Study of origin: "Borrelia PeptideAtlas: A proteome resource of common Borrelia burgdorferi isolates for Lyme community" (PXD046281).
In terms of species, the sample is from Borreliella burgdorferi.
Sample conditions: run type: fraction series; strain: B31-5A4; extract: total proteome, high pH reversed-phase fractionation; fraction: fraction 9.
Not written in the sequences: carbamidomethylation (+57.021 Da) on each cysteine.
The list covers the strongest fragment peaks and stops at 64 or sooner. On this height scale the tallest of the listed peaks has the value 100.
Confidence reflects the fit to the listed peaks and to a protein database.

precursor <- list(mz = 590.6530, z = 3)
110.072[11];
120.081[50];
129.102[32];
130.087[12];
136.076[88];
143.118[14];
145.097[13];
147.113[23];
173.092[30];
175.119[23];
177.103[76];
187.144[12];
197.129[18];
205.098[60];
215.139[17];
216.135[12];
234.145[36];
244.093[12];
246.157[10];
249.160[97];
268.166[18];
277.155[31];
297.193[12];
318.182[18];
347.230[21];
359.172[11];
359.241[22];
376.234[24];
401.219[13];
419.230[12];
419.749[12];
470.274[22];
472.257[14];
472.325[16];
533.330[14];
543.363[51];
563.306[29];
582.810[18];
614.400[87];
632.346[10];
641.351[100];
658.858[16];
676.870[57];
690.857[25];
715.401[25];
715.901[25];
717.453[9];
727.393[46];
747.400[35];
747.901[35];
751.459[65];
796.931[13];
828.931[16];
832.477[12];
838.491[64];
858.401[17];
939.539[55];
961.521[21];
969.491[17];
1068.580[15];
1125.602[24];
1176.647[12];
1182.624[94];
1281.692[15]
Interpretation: LYLGM(ox)SKEDALSVLSK
Match probability: 0.99
Chemical formula: C78H132N18O26S; Monoisotopic mass: 1768.9281 Da; Cleavages seen: 11 of 15
Ion assignments: 249.160 is a2, 136.076 is Y immonium, 234.145 is y2, 747.901 is y14²⁺+i, 747.400 is y14²⁺, 129.102 is y1-H2O, 277.155 is b2, 690.857 is y13²⁺, 715.901 is y14-CH4SO²⁺+i, 715.401 is y14-CH4SO²⁺, 147.113 is y1, 347.230 is y3, 961.521 is y9, 215.139 is y4-NH3²⁺, 828.931 is y15²⁺, 658.858 is y13-CH4SO²⁺, 472.257 is y9-H2O²⁺, 533.330 is y5, 796.931 is y15-CH4SO²⁺, 832.477 is y8, 130.087 is y1-NH3, 1176.647 is y11, 216.135 is y2-H2O, 717.453 is y7